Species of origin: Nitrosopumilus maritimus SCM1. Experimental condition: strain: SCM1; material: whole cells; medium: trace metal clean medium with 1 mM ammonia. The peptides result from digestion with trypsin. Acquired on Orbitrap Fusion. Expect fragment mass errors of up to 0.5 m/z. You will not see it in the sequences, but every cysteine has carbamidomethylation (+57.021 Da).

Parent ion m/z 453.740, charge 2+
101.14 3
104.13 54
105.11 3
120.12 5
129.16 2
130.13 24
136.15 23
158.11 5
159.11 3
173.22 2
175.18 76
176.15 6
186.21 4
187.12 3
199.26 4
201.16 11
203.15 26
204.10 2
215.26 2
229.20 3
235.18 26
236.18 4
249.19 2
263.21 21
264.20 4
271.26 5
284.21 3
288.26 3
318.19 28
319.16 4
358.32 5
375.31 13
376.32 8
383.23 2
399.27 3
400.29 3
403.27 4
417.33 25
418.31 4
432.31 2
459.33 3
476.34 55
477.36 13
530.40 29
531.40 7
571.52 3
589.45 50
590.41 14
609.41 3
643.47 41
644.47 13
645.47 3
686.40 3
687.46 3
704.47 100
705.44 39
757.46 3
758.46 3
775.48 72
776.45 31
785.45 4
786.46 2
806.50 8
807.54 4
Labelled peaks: 288.26 (y2); 375.31 (y3); 476.34 (y4); 589.45 (y5); 704.47 (y6); 775.48 (y7); 203.15 (b2); 318.19 (b3); 158.11 (y1-NH3); 271.26 (y2-NH3); 358.32 (y3-NH3); 459.33 (y4-NH3); 686.40 (y6-H2O); 757.46 (y7-H2O); 403.27 (a4); 175.18 (y1 or a2); 477.36 (y4 iso1); 590.41 (y5 iso1); 705.44 (y6 iso1); 776.45 (y7 iso1)
Sequence: MADITSIR (99%)
Modified residues: none; Theoretical neutral mass: 905.4641 Da; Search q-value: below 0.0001; Order not fixed by the main ion series: I7-R8